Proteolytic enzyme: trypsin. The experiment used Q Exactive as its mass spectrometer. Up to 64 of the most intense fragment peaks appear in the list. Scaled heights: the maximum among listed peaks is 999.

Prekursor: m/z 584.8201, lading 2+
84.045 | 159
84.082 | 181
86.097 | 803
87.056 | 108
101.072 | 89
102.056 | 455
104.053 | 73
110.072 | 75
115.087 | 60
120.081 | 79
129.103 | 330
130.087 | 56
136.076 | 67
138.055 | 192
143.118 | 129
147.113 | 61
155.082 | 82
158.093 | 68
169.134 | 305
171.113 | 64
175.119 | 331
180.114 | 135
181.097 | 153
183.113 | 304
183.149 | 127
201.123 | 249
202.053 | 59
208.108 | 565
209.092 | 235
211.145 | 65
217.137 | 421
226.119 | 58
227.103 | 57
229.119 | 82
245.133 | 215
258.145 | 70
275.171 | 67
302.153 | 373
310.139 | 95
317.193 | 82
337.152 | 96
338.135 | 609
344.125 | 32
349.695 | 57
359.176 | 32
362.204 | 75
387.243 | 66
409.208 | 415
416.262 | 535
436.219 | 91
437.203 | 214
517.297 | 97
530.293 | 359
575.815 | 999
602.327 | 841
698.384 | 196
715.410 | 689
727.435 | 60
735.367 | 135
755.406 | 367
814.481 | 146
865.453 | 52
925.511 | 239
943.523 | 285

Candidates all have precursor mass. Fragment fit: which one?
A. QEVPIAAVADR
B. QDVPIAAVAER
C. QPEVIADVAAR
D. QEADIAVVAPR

C
The matched b and y ions number 3 for A, 1 for B, 8 for C and 1 for D.

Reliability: 99%
Peaks accounted for: 84.045 -> imm. E-18 | 86.097 -> imm. L/I | 101.072 -> a1 | 102.056 -> imm. E | 143.118 -> VA-28 internal | 158.093 -> y1-17 | 171.113 -> VA internal | 175.119 -> y1 | 201.123 -> EV-28 internal | 208.108 -> b2-18 | 209.092 -> b2-17 | 226.119 -> b2 | 227.103 -> PE internal | 229.119 -> EV internal | 317.193 -> y3 | 337.152 -> b3-18 | 338.135 -> b3-17 | 349.695 -> y7-17^2 | 416.262 -> y4 | 436.219 -> b4-18 | 437.203 -> b4-17 | 575.815 -> p-18^2 | 602.327 -> y6 | 698.384 -> y7-17 | 715.410 -> y7 | 735.367 -> b7-18 | 814.481 -> y8 | 925.511 -> y9-18 | 943.523 -> y9